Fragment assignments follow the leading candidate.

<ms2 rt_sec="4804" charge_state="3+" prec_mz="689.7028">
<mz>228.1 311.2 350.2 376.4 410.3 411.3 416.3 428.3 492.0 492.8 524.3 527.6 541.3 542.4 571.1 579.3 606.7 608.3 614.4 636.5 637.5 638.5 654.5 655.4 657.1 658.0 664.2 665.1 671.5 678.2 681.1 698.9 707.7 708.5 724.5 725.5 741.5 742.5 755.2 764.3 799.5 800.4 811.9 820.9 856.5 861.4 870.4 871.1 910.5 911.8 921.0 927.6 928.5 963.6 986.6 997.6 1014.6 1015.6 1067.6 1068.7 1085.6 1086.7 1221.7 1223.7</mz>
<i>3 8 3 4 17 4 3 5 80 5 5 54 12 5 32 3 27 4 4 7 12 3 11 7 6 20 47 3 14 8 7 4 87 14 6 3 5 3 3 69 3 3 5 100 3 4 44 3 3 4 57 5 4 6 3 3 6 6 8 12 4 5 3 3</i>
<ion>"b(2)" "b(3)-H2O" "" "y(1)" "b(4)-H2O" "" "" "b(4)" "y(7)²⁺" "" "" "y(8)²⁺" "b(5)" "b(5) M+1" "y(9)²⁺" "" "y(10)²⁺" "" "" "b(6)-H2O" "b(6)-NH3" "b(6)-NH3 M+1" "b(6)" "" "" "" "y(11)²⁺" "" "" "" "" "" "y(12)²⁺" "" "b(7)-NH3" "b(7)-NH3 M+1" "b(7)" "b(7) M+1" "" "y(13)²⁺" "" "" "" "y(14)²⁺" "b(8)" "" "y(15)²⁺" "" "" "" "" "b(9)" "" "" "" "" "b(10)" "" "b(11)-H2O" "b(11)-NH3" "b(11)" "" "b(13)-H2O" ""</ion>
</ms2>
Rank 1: NLTVILSDASAPGEGEHK(tmt)
Confidence: 99%
Modifications: a TMT 6/10/11-plex tag on K18
Formula: C86[13C]4H148N23[15N]O31
Theoretical neutral mass: 2066.0847 Da
Backbone bonds with an ion: 11 of 17
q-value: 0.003
From protein: 5'-3' exoribonuclease 2 (XRN2, Q9H0D6)
Taxon: Homo sapiens
Order not shown by the fragments: N1-L2, P12-H17

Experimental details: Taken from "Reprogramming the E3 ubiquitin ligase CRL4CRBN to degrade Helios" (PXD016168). Sample species: Homo sapiens. Sample details: run type: fraction series; strain: Jurkat; material: cells; health: T-cell acute lymphoblastic leukemia cell line; time: 4 hours; tmt channels: vehicle (DMSO) x3, ALV1 1 µM, ALV2 1 µM; fraction: 15. Cleavage enzyme: trypsin. The measurements used Orbitrap Fusion Lumos as the mass spectrometer and CID for fragmentation. MS2 resolution: low (0.5 m/z tolerance).